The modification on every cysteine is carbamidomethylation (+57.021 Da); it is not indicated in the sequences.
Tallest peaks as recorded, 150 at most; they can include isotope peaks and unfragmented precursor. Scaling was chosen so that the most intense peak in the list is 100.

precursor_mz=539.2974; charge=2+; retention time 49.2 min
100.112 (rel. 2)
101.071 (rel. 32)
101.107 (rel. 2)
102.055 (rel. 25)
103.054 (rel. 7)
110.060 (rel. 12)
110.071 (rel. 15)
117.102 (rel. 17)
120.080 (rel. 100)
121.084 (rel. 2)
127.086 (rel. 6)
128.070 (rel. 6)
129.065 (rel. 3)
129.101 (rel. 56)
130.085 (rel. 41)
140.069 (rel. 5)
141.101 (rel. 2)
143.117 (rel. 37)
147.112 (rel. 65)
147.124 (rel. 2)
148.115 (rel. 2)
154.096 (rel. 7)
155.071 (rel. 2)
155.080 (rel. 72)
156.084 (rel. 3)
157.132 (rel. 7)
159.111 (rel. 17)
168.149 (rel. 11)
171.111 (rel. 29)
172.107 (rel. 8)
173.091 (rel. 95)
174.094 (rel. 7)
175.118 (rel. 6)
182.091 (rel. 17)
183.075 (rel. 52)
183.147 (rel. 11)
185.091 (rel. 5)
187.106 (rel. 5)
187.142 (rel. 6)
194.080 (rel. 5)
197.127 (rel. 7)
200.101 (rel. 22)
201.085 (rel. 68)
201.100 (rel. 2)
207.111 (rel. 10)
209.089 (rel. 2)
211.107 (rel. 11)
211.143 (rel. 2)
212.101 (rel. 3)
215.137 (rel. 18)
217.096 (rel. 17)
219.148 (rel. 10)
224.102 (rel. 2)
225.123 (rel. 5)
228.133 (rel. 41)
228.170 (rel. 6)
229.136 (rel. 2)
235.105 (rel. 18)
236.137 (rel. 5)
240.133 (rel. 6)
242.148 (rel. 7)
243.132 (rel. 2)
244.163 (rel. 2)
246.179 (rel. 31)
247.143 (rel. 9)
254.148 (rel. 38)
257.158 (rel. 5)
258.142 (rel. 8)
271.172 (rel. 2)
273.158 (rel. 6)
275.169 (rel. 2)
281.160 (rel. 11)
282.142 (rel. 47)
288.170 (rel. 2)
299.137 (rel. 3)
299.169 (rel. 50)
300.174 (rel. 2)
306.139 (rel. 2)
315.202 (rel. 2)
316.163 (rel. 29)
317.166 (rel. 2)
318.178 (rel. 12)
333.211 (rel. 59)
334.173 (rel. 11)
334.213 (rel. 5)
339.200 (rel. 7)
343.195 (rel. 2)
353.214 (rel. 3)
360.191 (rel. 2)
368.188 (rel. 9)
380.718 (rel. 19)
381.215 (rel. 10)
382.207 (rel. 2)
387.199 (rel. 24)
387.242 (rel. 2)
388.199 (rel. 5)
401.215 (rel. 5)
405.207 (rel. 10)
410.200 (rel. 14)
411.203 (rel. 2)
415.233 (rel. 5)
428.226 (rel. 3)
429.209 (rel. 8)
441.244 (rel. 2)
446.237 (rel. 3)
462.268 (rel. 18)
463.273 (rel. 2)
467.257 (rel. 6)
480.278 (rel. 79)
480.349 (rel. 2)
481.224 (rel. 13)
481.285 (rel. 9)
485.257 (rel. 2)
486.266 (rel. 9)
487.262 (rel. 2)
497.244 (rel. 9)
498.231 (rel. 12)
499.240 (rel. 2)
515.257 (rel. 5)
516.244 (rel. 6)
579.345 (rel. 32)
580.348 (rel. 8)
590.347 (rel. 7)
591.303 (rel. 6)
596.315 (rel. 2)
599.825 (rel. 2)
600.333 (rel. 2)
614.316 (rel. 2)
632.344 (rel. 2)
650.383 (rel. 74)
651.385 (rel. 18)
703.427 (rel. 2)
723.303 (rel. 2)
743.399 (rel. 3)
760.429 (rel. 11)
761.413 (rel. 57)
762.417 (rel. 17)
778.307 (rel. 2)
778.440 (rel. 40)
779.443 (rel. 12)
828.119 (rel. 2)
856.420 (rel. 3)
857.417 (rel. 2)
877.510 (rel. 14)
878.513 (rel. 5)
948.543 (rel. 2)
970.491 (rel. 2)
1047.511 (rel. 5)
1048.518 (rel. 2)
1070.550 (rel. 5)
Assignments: 120.080: imm F; 173.091: a2; 480.278: y4; 650.383: y6; 201.085: b2; 147.112: y1; 333.211: y3; 761.413: y7-17; 129.101: y1-18; 183.075: b2-18; 299.169: internal-AVQ; 282.142: b3-18; 130.085: y1-17; 228.133: internal-VQ; 778.440: y7; 143.117: internal-AV-28; 579.345: y5; 101.071: imm Q; 246.179: y2; 171.111: internal-AV; 316.163: internal-VFS-18; 102.055: a1; 200.101: internal-QA; 380.718: y7-18^2; 651.385: y6 13C; 462.268: y4-18; 235.105: internal-FS; 217.096: internal-FS-18; 159.111: internal-SV-28; 762.417: y7-17 13C; 410.200: b4-18; 877.510: y8; 318.178: internal-AVF; 779.443: y7 13C; 334.173: internal-VFS; 760.429: y7-18; 207.111: internal-FS-28; 219.148: internal-VF-28; 405.207: internal-AVFS; 247.143: internal-VF; 481.285: y4 13C; 172.107: internal-QA-28; 580.348: y5 13C; 174.094: a2 13C; 228.170: y2-18; 187.106: internal-SV; 334.213: y3 13C; 878.513: y8 13C; 446.237: internal-QAVF; 315.202: y3-18; 317.166: internal-VFS-18 13C; 229.136: internal-VQ 13C; 463.273: y4-18 13C; 121.084: imm F 13C; 300.174: internal-AVQ 13C; 101.107: imm K; 411.203: b4-18 13C; 948.543: y9; 148.115: y1 13C
Putative peptide: EAVQAVFSVK, probability 99%
Mods: none
Theoretical neutral mass: 1076.5866 Da
Mass error: -5.9 ppm
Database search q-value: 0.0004
Precursor neutral mass: 1076.580 Da

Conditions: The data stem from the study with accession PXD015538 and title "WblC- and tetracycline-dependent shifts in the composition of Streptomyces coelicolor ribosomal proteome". The sample derives from Streptomyces coelicolor A3(2). The sample: strain: A3(2); material: 70S ribosome fraction; genotype: wblC deletion mutant; treatment: tetracycline; dose: 0.25 µg/ml; time: 2 h. Proteolytic enzyme: trypsin. Measured on Q Exactive (HCD).